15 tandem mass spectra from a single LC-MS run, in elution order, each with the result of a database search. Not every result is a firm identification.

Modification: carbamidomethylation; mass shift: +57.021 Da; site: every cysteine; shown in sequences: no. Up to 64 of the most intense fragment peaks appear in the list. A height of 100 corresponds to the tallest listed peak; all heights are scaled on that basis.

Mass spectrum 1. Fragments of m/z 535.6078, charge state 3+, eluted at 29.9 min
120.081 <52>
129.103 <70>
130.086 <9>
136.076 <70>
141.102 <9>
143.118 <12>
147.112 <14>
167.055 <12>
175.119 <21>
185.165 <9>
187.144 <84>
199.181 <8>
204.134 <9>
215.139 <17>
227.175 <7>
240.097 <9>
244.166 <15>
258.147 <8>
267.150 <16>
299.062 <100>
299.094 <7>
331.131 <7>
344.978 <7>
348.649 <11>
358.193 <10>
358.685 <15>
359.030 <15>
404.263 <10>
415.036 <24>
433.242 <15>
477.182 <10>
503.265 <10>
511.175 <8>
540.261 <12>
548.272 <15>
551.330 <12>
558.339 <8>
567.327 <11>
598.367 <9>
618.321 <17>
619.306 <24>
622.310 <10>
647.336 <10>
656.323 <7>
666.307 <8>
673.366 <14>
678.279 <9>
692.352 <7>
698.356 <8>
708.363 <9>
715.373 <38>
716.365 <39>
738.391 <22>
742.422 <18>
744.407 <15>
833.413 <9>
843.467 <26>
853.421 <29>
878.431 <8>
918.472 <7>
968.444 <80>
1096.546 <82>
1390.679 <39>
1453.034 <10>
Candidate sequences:
  TIFFKDDGNYKTR (confidence 99%)
Molecular formula: C73H109N19O22 | Organism: Aequorea victoria | Neutral mass: 1603.802 Da | Order taken from the database: T1-I2, G8-N9, K11-T12
Ion assignments:
y(1): 175.119
y(3): 404.263
y(4): 567.327
y(6): 738.391
y(7): 853.421
y(8): 968.444
y(9): 1096.546
y(10)++: 622.310
y(11): 1390.679
b(2): 215.139
y(9)-NH3++: 540.261
b(11)-H2O++: 656.323
a(2): 187.144
imm F: 120.081
imm Y: 136.076

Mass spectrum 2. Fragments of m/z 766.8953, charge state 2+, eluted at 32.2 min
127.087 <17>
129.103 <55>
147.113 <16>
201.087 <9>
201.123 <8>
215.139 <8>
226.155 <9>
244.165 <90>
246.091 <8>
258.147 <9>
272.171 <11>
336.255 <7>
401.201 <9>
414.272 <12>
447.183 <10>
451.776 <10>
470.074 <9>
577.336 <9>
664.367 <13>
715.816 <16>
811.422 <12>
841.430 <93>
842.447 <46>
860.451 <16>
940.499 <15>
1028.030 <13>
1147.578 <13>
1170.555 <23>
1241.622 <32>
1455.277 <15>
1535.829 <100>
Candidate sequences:
  KYATEVPPNFNPR (confidence 90%)
Molecular formula: C70H105N19O20 | Organism: Candida albicans | Neutral mass: 1531.776 Da | Order taken from the database: K1-Y2, A3-E5, P7-F10, P12-R13
Ion assignments:
y(2): 272.171
y(7): 841.430
y(8): 940.499
y(11): 1241.622
b(10): 1147.578
int. ATEV: 401.201

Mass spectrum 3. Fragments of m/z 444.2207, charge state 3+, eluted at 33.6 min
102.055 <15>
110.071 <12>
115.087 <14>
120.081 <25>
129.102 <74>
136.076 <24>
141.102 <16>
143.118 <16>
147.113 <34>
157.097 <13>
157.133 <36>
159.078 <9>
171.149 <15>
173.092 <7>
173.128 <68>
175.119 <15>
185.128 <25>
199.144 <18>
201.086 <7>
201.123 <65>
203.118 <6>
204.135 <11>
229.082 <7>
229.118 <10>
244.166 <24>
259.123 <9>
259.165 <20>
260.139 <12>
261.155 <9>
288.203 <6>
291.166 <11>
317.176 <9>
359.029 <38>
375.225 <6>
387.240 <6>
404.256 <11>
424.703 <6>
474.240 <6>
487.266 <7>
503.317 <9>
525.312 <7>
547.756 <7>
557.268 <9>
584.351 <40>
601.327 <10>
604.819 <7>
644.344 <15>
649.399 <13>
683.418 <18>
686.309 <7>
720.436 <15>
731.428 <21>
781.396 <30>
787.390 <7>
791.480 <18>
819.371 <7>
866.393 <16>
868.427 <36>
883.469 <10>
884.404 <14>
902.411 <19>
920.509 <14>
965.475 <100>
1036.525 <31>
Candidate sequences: unknown
Neutral mass: 1329.640 Da

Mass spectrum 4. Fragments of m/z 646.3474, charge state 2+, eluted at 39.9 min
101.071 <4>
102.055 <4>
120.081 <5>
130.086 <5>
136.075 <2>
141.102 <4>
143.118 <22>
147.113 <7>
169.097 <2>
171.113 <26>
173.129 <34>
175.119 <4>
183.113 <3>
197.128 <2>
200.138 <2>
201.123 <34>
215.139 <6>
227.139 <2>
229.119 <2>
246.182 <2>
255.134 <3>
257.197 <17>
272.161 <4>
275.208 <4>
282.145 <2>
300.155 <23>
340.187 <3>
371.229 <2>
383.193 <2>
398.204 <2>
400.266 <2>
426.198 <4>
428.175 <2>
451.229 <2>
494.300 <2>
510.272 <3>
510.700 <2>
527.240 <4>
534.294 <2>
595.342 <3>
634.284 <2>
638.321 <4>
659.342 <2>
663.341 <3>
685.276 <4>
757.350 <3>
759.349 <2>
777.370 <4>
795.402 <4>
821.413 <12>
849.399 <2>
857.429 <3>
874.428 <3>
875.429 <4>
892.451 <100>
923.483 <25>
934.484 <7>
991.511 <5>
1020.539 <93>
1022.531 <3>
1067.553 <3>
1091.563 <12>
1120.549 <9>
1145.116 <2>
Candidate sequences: no confident match
Neutral mass: 1290.680 Da

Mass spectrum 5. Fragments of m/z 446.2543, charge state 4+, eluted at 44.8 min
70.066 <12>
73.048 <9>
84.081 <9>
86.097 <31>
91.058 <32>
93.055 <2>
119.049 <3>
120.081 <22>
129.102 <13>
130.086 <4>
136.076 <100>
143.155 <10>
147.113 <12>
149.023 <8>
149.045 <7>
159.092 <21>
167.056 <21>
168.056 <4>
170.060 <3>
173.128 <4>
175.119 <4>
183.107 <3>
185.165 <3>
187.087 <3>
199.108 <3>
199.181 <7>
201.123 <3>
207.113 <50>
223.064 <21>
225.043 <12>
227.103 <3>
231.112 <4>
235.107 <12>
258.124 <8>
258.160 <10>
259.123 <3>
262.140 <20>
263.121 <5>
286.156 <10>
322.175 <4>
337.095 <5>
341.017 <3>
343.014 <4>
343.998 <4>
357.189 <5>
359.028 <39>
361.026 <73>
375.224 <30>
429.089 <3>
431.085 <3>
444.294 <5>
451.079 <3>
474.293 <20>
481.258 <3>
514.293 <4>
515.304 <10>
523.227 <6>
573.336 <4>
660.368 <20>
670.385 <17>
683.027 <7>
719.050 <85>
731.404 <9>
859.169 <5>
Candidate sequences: not identified
Neutral mass: 1780.988 Da

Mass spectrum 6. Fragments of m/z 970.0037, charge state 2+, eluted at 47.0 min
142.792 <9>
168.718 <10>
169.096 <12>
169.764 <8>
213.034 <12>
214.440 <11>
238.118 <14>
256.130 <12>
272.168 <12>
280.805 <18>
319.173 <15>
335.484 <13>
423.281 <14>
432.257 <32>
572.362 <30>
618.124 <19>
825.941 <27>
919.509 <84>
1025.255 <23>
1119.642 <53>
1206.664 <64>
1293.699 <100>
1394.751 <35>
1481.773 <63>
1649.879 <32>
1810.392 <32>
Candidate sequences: unidentified
Neutral mass: 1937.993 Da

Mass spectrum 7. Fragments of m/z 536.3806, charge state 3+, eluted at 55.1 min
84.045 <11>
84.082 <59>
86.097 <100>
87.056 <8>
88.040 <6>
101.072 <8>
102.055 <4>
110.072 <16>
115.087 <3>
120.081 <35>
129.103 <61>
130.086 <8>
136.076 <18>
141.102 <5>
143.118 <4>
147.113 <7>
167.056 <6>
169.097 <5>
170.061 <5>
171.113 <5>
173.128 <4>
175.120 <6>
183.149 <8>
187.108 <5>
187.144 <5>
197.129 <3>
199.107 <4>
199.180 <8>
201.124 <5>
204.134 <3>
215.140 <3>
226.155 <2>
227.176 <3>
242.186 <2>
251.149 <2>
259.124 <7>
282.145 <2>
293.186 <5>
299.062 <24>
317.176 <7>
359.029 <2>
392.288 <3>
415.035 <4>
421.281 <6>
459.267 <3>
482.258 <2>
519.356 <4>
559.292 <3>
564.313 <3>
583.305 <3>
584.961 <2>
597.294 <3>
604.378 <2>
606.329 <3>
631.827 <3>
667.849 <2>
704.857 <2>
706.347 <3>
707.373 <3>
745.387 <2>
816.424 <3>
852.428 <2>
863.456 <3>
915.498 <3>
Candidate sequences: unidentified
Neutral mass: 1606.120 Da

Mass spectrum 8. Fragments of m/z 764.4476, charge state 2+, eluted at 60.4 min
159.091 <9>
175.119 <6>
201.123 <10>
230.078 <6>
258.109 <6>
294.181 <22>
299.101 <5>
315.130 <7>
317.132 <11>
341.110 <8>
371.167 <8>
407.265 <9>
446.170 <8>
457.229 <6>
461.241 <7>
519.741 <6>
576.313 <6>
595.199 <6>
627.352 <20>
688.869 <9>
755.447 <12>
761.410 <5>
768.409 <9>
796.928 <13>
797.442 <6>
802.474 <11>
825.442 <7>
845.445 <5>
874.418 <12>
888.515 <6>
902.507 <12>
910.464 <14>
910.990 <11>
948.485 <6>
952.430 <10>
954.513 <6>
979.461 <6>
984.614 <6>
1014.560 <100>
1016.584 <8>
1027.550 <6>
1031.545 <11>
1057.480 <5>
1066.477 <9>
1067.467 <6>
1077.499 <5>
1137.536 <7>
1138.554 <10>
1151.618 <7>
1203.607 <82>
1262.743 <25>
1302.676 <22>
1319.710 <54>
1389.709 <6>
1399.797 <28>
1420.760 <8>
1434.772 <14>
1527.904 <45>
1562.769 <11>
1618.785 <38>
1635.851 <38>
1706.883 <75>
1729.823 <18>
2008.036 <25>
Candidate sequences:
  KHDYTGLIVQLLK (confidence 90%)
Molecular formula: C71H118N18O19 | Organism: Candida albicans | Neutral mass: 1526.881 Da | Order taken from the database: D3-V9, Q10-K13
Ion assignments:
y(11): 1262.743
y(12): 1399.797
b(9): 1027.550
b(8)-H2O: 910.464
parent-H2O++: 755.447

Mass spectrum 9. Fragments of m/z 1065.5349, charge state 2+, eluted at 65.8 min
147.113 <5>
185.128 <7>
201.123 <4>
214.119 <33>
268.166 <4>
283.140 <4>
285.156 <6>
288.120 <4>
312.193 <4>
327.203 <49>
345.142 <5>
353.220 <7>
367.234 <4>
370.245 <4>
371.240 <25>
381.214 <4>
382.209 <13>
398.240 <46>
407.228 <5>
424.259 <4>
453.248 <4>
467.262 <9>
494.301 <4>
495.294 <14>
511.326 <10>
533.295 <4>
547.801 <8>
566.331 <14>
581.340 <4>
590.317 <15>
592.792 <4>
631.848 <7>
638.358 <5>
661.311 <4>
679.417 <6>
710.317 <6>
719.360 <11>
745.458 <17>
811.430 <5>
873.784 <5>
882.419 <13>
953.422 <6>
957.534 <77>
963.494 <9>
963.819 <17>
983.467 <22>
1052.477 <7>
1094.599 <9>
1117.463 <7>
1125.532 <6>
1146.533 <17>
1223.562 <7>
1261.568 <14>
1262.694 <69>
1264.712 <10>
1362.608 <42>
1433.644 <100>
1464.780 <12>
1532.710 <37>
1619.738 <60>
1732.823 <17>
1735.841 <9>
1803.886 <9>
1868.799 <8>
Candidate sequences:
  NVLALSVATDYTYEGSEAVK (confidence 99%)
Molecular formula: C94H148N22O34 | Organism: Candida albicans | Neutral mass: 2129.055 Da | Order taken from the database: N1-V2, S16-V19
Ion assignments:
y(1): 147.113
y(5): 533.295
y(6): 590.317
y(7): 719.360
y(8): 882.419
y(9): 983.467
y(10): 1146.533
y(11): 1261.568
y(12): 1362.608
y(13): 1433.644
y(14): 1532.710
y(15): 1619.738
y(16): 1732.823
y(17): 1803.886
b(2): 214.119
b(3): 327.203
b(4): 398.240
b(5): 511.326
b(4)-NH3: 381.214
b(5)-NH3: 494.301
b(7)-H2O: 679.417
a(4): 370.245
int. LA: 185.128
int. LS: 201.123
int. ATD: 288.120
int. GSEA: 345.142

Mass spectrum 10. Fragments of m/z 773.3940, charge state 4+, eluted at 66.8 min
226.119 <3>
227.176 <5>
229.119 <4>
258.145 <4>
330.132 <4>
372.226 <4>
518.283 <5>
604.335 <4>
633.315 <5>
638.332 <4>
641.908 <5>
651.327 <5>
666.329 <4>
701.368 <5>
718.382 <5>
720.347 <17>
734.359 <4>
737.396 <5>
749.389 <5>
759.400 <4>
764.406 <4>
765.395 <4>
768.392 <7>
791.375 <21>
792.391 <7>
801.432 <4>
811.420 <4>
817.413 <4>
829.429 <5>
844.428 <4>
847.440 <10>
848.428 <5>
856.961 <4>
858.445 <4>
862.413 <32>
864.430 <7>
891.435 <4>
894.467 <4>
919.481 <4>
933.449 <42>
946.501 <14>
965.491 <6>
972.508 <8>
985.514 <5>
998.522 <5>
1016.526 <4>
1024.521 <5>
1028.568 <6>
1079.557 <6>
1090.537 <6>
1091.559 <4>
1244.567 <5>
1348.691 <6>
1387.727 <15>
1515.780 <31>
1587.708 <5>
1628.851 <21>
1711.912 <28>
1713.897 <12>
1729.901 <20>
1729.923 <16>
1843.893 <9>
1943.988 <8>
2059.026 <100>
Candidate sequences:
  TLKEIESARPFDQLTVDDVAAASDLEEK (confidence 99%)
Molecular formula: C133H216N34O50 | Organism: Candida albicans | Neutral mass: 3089.547 Da | Order taken from the database: T1-S7, A8-R9, P10-D12, V16-D17, L25-K28
Ion assignments:
y(4): 518.283
y(5): 633.315
y(6): 720.347
y(7): 791.375
y(8): 862.413
y(9): 933.449
b(7): 801.432
b(9): 1028.568
b(12): 1387.727
b(13): 1515.780
b(14): 1628.851
b(15): 1729.901
b(17): 1943.988
b(17)++: 972.508
b(18): 2059.026
b(19)++: 1079.557
b(24)+++: 858.445
y(2)-H2O: 258.145
y(12)-H2O: 1244.567
b(13)-H2O++: 749.389
b(15)-H2O: 1711.912
b(15)-NH3++: 856.961
int. DL: 229.119
int. VDD: 330.132

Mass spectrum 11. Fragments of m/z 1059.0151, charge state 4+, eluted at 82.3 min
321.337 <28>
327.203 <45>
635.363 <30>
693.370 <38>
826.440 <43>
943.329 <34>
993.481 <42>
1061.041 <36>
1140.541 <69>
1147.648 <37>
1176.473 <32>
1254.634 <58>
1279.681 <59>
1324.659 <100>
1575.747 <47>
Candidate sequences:
  LVNLGCATGHSSFVMSCSFSNQVLAQIALFNADNKEFR (confidence 60%)
Neutral mass: 4232.031 Da
Ion assignments:
y(5): 693.370
y(8): 993.481
y(9): 1140.541
y(11): 1324.659
b(3): 327.203

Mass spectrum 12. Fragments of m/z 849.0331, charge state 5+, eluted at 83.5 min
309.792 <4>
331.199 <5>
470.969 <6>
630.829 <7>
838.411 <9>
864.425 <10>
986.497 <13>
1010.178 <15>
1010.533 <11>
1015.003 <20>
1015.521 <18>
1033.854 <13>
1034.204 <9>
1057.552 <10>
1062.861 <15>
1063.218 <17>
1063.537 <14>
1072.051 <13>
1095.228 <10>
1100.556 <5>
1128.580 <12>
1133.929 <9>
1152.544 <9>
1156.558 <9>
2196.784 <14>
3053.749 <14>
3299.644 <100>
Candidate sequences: unknown
Neutral mass: 4240.129 Da

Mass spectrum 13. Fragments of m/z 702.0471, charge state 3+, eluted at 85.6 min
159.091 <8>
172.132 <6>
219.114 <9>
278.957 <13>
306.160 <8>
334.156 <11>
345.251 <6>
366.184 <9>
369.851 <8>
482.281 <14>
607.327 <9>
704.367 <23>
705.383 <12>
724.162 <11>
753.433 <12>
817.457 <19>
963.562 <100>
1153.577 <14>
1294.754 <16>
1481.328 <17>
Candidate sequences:
  LSEFWFAFLPIENHLIK (confidence 60%)
Neutral mass: 2103.119 Da
Ion assignments:
y(6): 753.433
y(8): 963.562
y(8)++: 482.281
y(11): 1294.754
int. FA: 219.114
int. FW-CO: 306.160
int. FW: 334.156
int. FAF: 366.184
imm W: 159.091

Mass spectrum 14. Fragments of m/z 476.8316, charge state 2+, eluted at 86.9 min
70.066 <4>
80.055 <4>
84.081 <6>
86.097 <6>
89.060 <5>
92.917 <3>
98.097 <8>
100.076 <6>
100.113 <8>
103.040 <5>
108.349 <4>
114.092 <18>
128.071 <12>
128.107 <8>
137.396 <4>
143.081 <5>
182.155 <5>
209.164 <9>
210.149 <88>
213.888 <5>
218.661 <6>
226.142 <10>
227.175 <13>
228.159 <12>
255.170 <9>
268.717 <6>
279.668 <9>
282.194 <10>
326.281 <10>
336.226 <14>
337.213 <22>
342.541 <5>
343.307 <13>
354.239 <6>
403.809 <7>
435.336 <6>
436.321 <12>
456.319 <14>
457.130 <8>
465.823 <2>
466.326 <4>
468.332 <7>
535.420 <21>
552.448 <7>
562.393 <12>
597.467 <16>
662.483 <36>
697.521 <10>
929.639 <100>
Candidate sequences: unidentified
Neutral mass: 951.649 Da

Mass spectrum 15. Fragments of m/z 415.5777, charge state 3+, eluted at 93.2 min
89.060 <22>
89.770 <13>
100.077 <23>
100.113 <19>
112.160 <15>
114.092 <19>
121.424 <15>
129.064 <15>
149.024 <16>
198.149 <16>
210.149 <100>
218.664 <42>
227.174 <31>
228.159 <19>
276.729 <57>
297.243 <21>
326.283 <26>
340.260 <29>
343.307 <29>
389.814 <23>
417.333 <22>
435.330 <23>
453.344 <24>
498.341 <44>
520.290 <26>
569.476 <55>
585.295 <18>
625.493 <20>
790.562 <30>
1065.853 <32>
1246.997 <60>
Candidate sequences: unknown
Neutral mass: 1243.711 Da

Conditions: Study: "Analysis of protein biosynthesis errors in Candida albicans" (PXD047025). The sample originates from Candida albicans. The study develops mass spectrometry and bioinformatics pipelines to detect low-level amino acid misincorporation across the Candida albicans proteome. It compares a wild-type strain with an engineered strain that misincorporates leucine at high levels at CUG codons. Each lysate was split into 8 gel fractions, and the fractions were reinjected using exclusion lists. Sample details: strain: T0; genotype: wild type; material: cells; medium: YPD; time: exponential phase (OD 1.0-1.5). The protease used was trypsin. Instrument of acquisition: Q Exactive.